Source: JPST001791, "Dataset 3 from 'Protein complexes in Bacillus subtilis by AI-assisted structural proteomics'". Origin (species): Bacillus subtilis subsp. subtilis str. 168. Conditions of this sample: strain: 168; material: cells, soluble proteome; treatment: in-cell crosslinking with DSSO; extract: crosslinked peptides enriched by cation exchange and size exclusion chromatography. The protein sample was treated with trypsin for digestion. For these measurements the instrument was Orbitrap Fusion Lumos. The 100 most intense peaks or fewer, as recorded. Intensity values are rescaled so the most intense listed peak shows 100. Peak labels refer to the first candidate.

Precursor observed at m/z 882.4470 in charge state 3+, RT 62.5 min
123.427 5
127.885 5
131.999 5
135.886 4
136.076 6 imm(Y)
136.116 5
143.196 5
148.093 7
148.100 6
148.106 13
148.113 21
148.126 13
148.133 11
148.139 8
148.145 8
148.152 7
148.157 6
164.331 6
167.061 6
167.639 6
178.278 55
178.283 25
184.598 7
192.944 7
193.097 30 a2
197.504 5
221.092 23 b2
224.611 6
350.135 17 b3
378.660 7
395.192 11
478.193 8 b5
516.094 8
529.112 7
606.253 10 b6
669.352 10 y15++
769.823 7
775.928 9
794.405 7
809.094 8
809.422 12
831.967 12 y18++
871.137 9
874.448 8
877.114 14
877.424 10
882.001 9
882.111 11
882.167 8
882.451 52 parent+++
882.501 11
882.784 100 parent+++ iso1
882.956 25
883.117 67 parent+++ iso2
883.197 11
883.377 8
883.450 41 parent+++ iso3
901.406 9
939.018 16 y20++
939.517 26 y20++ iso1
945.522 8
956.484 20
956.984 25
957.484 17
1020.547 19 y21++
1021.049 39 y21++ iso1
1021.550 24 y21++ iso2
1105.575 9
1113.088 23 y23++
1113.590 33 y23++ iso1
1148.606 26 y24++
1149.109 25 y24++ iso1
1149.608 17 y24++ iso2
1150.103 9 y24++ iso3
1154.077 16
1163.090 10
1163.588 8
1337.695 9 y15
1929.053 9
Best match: GYEAGQYDVIVIGAGHAGVEAALASAR
Chance of being right: 90%
Formula: C116H181N33O38
Precursor mass error: -2.0 ppm
Bonds covered: 8 of 26
Protein match: tRNA uridine 5-carboxymethylaminomethyl modification enzyme MnmG (mnmG, P25812)
Position in protein: 2-28
Organism: Bacillus subtilis